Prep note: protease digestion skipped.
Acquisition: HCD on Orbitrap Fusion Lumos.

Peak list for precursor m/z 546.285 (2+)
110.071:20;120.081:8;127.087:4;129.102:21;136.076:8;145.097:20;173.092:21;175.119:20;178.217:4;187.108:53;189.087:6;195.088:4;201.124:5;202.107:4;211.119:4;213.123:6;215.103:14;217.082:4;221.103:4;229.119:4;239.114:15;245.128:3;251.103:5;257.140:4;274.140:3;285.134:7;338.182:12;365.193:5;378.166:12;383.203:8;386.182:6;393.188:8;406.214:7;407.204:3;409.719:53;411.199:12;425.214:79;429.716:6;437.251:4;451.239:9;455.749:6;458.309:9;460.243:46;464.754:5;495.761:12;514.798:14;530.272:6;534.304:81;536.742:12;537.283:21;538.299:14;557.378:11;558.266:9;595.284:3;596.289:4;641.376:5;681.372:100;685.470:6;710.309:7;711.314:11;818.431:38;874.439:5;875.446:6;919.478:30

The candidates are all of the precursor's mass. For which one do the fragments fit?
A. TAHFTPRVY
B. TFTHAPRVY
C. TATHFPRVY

Answer: C, TATHFPRVY. The b and y ion matches total 9 for A, 6 for B and 14 for C.

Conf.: 99%
Interpreted peaks: {"437.25": "y(3)", "534.30": "y(4)", "681.37": "y(5)", "818.43": "y(6)", "409.72": "y(6)++", "919.48": "y(7)", "460.24": "y(7)++", "495.76": "y(8)++", "173.09": "b(2)", "274.14": "b(3)", "411.20": "b(4)", "558.27": "b(5)", "406.21": "b(7)++", "455.75": "b(8)++", "451.24": "y(7)-H2O++", "393.19": "b(4)-H2O", "145.10": "a(2)", "383.20": "a(4)", "530.27": "a(5)", "537.28": "prec-H2O++", "211.12": "int TH-CO", "221.10": "int TH-H2O", "239.11": "int TH", "245.13": "int FP", "257.14": "int HF-CO", "285.13": "int HF", "386.18": "int THF", "110.07": "imm(H)", "120.08": "imm(F)", "136.08": "imm(Y)"}